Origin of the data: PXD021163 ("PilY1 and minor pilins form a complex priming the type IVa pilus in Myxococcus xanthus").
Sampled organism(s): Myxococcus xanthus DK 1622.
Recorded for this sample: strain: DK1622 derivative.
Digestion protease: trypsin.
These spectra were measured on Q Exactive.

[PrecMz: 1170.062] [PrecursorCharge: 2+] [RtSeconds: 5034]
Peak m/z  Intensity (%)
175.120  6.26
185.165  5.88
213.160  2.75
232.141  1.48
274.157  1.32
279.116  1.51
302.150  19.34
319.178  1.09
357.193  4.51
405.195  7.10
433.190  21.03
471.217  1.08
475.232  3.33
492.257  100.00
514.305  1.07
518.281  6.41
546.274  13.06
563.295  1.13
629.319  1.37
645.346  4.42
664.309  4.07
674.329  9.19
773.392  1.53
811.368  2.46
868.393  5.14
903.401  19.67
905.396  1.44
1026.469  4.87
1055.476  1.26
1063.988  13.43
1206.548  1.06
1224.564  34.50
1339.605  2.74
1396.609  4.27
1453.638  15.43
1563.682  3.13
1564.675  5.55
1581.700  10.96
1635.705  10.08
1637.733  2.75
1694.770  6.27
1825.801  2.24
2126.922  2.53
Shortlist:
1) VIPGFMIQGGDPTGTGFGDPGYR (99%)
Chemical formula: C105H155N27O32S; Calculated monoisotopic mass: 2338.1052 Da; Bond coverage: 14 of 22; Species: Myxococcus xanthus; Order not fixed by the main ion series: V1-I2, P3-F5, P12-T13, G14-T15, G18-D19, P20-Y22
Assignments:
y4: 492.257
y12: 1224.564
PGFM internal: 433.190
PGF internal: 302.150
y15: 1453.638
y21++: 1063.988
PGFMI internal: 546.274
y16: 1581.700
y17: 1694.770
y1: 175.120
a2: 185.165
y16-NH3: 1564.675
y8: 868.393
y10: 1026.469
b6: 645.346
y14: 1396.609
y6: 664.309
y4-NH3: 475.232
y16-H2O: 1563.682
b2: 213.160
y13: 1339.605
y7: 811.368
y18: 1825.801
FM internal: 279.116
y21-NH3++: 1055.476
b5: 514.305
y12-H2O: 1206.548